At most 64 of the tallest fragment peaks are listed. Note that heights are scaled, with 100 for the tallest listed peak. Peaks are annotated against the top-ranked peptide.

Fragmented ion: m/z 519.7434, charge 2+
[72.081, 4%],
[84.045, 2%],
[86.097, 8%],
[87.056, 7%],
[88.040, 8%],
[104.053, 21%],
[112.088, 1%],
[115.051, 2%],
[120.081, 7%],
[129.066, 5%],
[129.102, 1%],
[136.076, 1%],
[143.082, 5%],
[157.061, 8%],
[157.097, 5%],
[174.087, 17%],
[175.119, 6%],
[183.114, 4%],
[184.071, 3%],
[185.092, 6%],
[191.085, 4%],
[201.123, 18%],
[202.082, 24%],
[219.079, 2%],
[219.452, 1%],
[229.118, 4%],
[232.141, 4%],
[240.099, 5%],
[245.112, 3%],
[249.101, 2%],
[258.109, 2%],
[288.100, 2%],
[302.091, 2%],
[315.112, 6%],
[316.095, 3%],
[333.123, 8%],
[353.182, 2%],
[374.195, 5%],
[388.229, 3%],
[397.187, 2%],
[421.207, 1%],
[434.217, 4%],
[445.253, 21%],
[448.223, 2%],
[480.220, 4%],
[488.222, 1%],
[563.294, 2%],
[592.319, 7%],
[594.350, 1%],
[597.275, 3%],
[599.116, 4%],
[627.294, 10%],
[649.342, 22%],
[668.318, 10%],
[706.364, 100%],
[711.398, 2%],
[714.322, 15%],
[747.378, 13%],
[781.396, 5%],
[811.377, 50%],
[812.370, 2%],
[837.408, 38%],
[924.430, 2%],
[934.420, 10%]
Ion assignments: 72.081 = imm. V | 87.056 = a1+ | 104.053 = imm. M | 112.088 = imm. R-NH3 | 115.051 = int. GG | 120.081 = imm. F | 129.102 = int. GV-CO | 157.097 = int. GV | 174.087 = a2+ | 175.119 = y1+ | 184.071 = b2-H2O+ | 191.085 = int. SM-CO | 202.082 = b2+ | 219.079 = int. SM | 232.141 = y2+ | 315.112 = b3-H2O+ | 316.095 = b3-NH3+ | 333.123 = b3+ | 388.229 = y4+ | 445.253 = y5+ | 592.319 = y6+ | 649.342 = y7+ | 706.364 = y8+ | 837.408 = y9+ | 924.430 = y10+
Peptide candidates:
* NSMGGFGGVGR, 0.99
Mods: none
Theoretical neutral mass: 1037.4713 Da
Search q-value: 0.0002
Protein match: Myelin expression factor 2 (MYEF2, Q9P2K5)
Protein positions: 390-400
Neutral mass: 1037.472 Da
Order taken from the database: G8-V9
Probably co-isolated: EVPSFTM[+15.9949]GR (2+), giving 229.118 = b2+ | 480.220 = y4+ | 627.294 = y5+ | 714.322 = y6+ | 811.377 = y7+

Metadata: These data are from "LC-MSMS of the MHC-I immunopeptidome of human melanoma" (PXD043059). The biological material was derived from Homo sapiens. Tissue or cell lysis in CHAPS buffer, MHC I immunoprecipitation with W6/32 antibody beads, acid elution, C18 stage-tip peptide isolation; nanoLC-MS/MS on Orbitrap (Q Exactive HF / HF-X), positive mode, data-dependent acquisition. Sample details: extract: MHC class I immunoprecipitated peptides. There was no protease digestion in this experiment.